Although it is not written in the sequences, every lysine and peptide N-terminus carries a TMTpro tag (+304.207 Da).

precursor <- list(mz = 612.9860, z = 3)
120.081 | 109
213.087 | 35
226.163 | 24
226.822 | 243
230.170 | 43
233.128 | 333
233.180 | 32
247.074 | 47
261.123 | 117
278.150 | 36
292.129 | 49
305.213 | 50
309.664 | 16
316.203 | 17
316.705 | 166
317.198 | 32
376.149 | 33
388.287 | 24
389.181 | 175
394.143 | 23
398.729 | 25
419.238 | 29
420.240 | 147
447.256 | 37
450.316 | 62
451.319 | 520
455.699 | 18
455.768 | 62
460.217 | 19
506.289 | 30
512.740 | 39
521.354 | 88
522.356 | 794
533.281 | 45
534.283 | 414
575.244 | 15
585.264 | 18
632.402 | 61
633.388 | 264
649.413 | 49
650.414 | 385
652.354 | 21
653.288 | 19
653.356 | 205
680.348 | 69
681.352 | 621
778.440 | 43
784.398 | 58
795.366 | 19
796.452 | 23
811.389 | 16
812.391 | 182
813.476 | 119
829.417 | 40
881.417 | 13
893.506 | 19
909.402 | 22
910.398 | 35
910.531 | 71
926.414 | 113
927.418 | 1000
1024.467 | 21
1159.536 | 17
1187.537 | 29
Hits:
* DNFMDPYQAK | 99%
Modifications: only the fixed ones | Formula: C70[13C]14H127N15[15N]4O24S | Theoretical neutral mass: 1835.9373 Da | Precursor mass error: -0.6 ppm | Intensity explained: 83% | Bond coverage: 9 of 9 | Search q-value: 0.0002 | From protein: ATP-dependent Clp protease proteolytic subunit (clpP, Q6MH11)
Assignments: 927.418 (b5), 522.356 (y2), 681.352 (b3), 451.319 (y1), 534.283 (b2), 650.414 (y3), 233.128 (int(PY-CO)), 633.388 (y3-NH3), 653.356 (a3), 812.391 (b4), 389.181 (int(PYQ)), 420.240 (b1), 813.476 (y4), 261.123 (int(PY)), 120.081 (imm(F)), 910.531 (y5), 455.768 (y5²⁺), 632.402 (y3-H2O), 784.398 (a4), 305.213 (tag ion), 292.129 (int(YQ)), 247.074 (int(MD)), 447.256 (y5-NH3²⁺), 213.087 (int(DP)), 910.398 (b5-NH3), 376.149 (int(DPY)), 317.198 (y3-NH3²⁺), 506.289 (a2), 1187.537 (b7), 398.729 (y4-NH3²⁺), 226.163 (y1²⁺), 394.143 (int(FMD)), 796.452 (y4-NH3), 909.402 (b5-H2O), 1024.467 (b6), 460.217 (int(PYQA)), 893.506 (y5-NH3), 795.366 (b4-NH3), 1159.536 (a7)

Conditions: organism=Bdellovibrio bacteriovorus HD100. Recorded for this sample: strain: HD100 and K-12 MG1655; material: cell pellet; genotype: wild type; medium: Ca/HEPES buffer. The sample was digested using trypsin. Which instrument? Orbitrap Fusion Lumos.